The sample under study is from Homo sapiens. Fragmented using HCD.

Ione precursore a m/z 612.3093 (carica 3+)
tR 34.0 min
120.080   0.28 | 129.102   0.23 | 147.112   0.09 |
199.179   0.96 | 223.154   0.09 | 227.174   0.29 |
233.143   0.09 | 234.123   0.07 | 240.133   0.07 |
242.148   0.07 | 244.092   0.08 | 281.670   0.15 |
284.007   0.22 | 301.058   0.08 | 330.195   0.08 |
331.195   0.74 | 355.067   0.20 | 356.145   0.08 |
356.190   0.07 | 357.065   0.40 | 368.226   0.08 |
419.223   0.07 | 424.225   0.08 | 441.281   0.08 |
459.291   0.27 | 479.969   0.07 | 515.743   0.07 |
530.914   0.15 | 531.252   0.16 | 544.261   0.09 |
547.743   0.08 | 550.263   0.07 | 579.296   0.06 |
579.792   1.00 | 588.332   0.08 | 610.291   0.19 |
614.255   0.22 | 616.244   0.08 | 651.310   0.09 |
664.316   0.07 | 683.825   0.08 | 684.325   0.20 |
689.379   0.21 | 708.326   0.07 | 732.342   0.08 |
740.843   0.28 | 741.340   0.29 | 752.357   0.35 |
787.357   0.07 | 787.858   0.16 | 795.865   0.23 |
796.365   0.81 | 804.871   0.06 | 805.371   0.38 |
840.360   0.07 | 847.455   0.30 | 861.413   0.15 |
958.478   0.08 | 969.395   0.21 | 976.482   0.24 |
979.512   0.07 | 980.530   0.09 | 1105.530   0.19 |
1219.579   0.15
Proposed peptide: LLQNFNEEGTTEKPSK
Estimated confidence: 99%
Chemical formula: C79H127N21O29; Calculated mass: 1833.9109 Da; Mass error: -2.6 ppm; Explained intensity: 55%; Organism: Homo sapiens; Neutral mass: 1833.906 Da; Order taken from the database: G9-T10, P14-S15
Fragment ions:
a2: 199.179
y14-NH3 2+: 796.365
y3: 331.195
y8: 847.455
b2: 227.174
y13 2+ isotope: 741.340
y13 2+: 740.843
immonium F: 120.080
y4: 459.291
y9: 976.482
y14-H2O 2+: 795.865
y1-H2O: 129.102
y6: 689.379
y10: 1105.530
y11 2+: 610.291
y11: 1219.579
y15 2+: 861.413
y1: 147.112
y10-H2O 2+: 544.261
y12 2+: 683.825
int. NE: 244.092
y9-H2O: 958.478
y13-NH3 2+: 732.342
y5: 588.332
y8 2+: 424.225
y4-H2O: 441.281
int. LQN: 356.190
int. LQ: 242.148
y14 2+: 804.871